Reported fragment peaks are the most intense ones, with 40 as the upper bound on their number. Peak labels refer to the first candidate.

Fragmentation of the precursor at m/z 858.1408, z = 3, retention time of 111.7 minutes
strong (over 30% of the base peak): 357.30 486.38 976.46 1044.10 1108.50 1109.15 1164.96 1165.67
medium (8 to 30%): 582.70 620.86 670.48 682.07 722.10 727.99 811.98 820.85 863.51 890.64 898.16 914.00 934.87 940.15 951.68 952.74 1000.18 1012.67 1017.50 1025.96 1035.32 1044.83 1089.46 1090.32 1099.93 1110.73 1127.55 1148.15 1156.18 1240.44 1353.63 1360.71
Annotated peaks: 357.30 -> y3, 486.38 -> y4, 1017.50 -> y9, 1127.55 -> b12, 620.86 -> b13^2+, 1353.63 -> b14, 727.99 -> b15^2+, 1044.10 -> b21^2+, 1108.50 -> b22^2+, 1164.96 -> b23^2+, 1156.18 -> b23-18^2+, 670.48 -> y6 or b7
Best hit: TALQNAASVASLLITTEAM(ox)IAELPK
Confidence: 90%
Modified residues: oxidation on M19
Molecular formula: C112H194N28O38S
Theoretical neutral mass: 2571.3830 Da
Matched intensity: 36%
Bond coverage: 8 of 24
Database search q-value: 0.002
Residues whose order the peaks leave open: T1-L12, E17-A21, P24-K25

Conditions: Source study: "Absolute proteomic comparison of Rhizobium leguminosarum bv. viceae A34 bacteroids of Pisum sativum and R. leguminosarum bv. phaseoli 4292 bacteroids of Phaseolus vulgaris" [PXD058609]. Bacteroid proteomes of near isogenic Rhizobium leguminosarum strains were compared between pea nodules (bv. viciae A34) and common bean nodules (bv. phaseoli 4292). Absolute protein abundance was measured with a Hi3 spike-in standard, using three biological replicates each run three times. Experimental condition: material: root nodule bacteroids. The enzyme used for digestion was trypsin. Which instrument and fragmentation? LTQ Orbitrap and CID. MS2 resolution: low (0.5 m/z tolerance).